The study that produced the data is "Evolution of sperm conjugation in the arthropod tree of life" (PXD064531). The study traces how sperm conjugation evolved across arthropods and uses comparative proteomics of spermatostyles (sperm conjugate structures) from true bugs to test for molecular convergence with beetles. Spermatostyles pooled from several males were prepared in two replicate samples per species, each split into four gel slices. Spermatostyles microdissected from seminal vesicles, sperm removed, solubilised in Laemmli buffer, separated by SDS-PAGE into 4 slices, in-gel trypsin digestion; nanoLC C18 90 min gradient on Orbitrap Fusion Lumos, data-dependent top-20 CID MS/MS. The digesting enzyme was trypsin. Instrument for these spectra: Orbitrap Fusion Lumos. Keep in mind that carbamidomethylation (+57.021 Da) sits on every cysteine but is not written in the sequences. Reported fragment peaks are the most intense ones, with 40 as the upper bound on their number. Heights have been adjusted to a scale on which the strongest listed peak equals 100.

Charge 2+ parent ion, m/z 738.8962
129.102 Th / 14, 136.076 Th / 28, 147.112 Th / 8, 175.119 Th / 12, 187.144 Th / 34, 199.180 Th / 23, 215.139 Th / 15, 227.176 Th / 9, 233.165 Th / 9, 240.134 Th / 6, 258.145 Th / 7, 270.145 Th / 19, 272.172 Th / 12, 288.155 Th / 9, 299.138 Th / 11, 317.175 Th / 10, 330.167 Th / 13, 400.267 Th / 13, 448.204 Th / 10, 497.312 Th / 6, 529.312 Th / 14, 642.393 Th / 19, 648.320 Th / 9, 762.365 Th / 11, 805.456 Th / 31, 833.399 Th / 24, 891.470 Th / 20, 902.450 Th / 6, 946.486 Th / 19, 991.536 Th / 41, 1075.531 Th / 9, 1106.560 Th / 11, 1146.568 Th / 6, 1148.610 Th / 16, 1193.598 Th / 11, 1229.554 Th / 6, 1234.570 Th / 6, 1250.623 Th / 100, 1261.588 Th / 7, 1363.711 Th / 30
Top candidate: ILGSDWYLEKPR
Reliability: 0.99
Mods: none; Precursor mass error: +0.4 ppm; Intensity explained: 55%; Bonds covered: 11 of 11; Precursor neutral mass: 1475.778 Da; Residues whose order the peaks leave open: none
Identified fragments: y1 (175.119) | y2 (272.172) | y3 (400.267) | y4 (529.312) | y5 (642.393) | y6 (805.456) | y7 (991.536) | y8 (1106.560) | y9 (1193.598) | y10 (1250.623) | y11 (1363.711) | b2 (227.176) | a2 (199.180) | int. EK-H2O (240.134) | int. EK (258.145) | imm Y (136.076)
Probable co-eluting peptide: TLDAEIANSLGDEK (2+), giving y1 (147.112) | b2 (215.139) | b3 (330.167) | y4 (448.204) | y6 (648.320) | y7 (762.365) | y8 (833.399) | y9 (946.486) | y10 (1075.531) | y11 (1146.568) | y12 (1261.588)